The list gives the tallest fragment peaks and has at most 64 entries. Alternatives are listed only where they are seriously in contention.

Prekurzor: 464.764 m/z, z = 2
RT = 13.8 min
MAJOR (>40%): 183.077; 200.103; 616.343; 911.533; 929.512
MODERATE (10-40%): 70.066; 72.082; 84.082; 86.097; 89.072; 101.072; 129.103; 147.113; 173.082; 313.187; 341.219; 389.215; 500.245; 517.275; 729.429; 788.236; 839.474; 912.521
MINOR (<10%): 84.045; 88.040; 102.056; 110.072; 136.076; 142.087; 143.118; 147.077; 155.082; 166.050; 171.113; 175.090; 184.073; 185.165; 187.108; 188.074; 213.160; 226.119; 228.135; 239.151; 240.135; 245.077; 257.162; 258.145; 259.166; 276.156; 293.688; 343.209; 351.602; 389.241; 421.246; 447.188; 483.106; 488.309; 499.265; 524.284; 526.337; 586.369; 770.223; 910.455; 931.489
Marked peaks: 200.103 -> b2+ | 616.343 -> y6+ | 183.077 -> b2-NH3+ | 389.215 -> y4+ | 729.429 -> y7+ | 517.275 -> y5+ | 84.082 -> imm K-NH3 | 72.082 -> imm V | 86.097 -> imm L/I | 500.245 -> y5-NH3+ | 101.072 -> imm Q | 313.187 -> b3+ | 341.219 -> int QIV | 228.135 -> int VQ | 257.162 -> int QK | 84.045 -> imm Q-NH3 | 185.165 -> int IV-CO | 147.077 -> y1+ | 213.160 -> int IV
Peptide candidates:
1. AQIVQKGGQ 0.99
Modified residues: none | Molecular formula: C39H69N13O13 | Bond coverage: 5 of 8 | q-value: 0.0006 | Protein: Mitochondrial import inner membrane translocase subunit Tim8 B (TIMM8B, Q9Y5J9) | Position in protein: 75-83 | Order not fixed by the main ion series: A1-Q2, K6-G8

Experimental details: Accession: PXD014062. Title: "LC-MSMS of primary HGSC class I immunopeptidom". The sample under study is from Homo sapiens. Experimental condition: material: ovarian tumor tissue; clinical group: high-grade serous ovarian carcinoma; extract: MHC class I immunoprecipitated peptides (W6/32). The samples were not digested with a protease. The measurements were made on Q Exactive HF.